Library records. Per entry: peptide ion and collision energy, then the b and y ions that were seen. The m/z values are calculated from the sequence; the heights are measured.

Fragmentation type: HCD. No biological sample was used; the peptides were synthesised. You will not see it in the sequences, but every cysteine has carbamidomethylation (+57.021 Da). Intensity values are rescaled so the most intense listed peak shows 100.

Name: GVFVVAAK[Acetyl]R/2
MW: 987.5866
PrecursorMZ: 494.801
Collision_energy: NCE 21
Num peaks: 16
157.0972 5 b2
175.1190 3 y1
293.6872 3 y5++
304.1656 47 b3
343.2214 3 y6++
345.2245 10 y2
403.2340 44 b4
416.2616 33 y3
416.7556 26 y7++
487.2987 80 y4
502.3024 20 b5
573.3395 11 b6
586.3671 100 y5
644.3766 6 b7
685.4355 32 y6
832.5040 14 y7

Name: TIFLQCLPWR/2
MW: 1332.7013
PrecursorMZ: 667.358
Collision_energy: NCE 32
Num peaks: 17
175.1190 17 y1
215.1390 54 b2
361.1983 4 y2
362.2074 28 b3
430.2158 2 y6++
458.2510 81 y3
475.2915 4 b4
486.7578 1 y7++
560.2921 2 y8++
571.3351 29 y4
603.3501 1 b5
731.3657 62 y5
763.3807 2 b6
859.4243 55 y6
972.5084 46 y7
973.5176 16 b8
1119.5768 100 y8

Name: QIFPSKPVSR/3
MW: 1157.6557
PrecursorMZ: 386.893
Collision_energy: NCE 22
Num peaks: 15
175.1190 2 y1
229.6397 24 y4++
242.1499 3 b2
262.1510 3 y2
293.6872 2 y5++
337.2032 5 y6++
361.2194 5 y3
385.7296 100 y7++
389.2183 1 b3
458.2722 46 y4
459.2638 53 y8++
515.8058 3 y9++
586.3671 2 y5
673.3992 4 y6
770.4519 3 y7

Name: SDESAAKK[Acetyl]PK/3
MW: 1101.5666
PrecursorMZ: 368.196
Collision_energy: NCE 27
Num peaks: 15
147.1128 14 y1
203.0663 28 b2
244.1656 29 y2
271.6867 5 y4++
307.2052 15 y5++
332.1089 8 b3
342.7238 25 y6++
386.2398 65 y7++
414.2711 33 y3
450.7611 58 y8++
508.2746 100 y9++
542.3661 26 y4
613.4032 32 y5
684.4403 22 y6
771.4723 23 y7

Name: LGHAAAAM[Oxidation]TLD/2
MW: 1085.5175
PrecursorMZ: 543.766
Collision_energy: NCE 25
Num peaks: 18
134.0448 3 y1
171.1128 1 b2
247.1288 40 y2
308.1717 6 b3
348.1765 13 y3
370.1814 40 b8++
379.2088 9 b4
420.7053 98 b9++
450.2459 10 b5
477.2473 21 b10++
495.2119 6 y4
521.2831 18 b6
566.2490 3 y5
592.3202 24 b7
637.2861 1 y6
739.3556 42 b8
840.4033 100 b9
953.4873 1 b10

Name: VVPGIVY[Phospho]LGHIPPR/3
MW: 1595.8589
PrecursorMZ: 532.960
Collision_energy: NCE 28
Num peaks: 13
175.1190 11 y1
199.1441 14 b2
369.2245 100 y3
482.3085 16 y4
516.7549 16 y8++
566.2892 27 y9++
622.8312 14 y10++
651.3419 27 y11++
676.3889 16 y6
699.8683 57 y12++
789.4730 5 y7
1032.5027 11 y8
1131.5710 5 y9

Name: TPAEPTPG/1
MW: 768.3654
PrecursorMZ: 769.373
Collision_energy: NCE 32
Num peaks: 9
173.0921 100 y2
199.1077 23 b2
270.1448 28 b3
274.1397 6 y3
371.1925 53 y4
399.1874 68 b4
496.2402 10 b5
597.2878 25 b6
668.3250 5 y7

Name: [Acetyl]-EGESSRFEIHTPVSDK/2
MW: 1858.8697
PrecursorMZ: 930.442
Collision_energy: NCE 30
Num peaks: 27
147.1128 4 y1
229.0819 1 b2
262.1397 6 y2
349.1718 32 y3
358.1245 1 b3
445.1565 1 b4
448.2402 4 y4
545.2930 100 y5
607.7755 14 b10++
646.3406 23 y6
658.2993 19 b11++
688.2897 4 b6
706.8257 6 b12++
751.8835 5 y13++
756.3599 14 b13++
783.3995 9 y7
799.8759 4 b14++
835.3581 3 b7
844.9156 12 y15++
857.3893 34 b15++
896.4836 6 y8
964.4007 22 b8
1077.4847 22 b9
1172.5946 1 y10
1214.5437 24 b10
1315.5913 29 b11
1511.7125 3 b13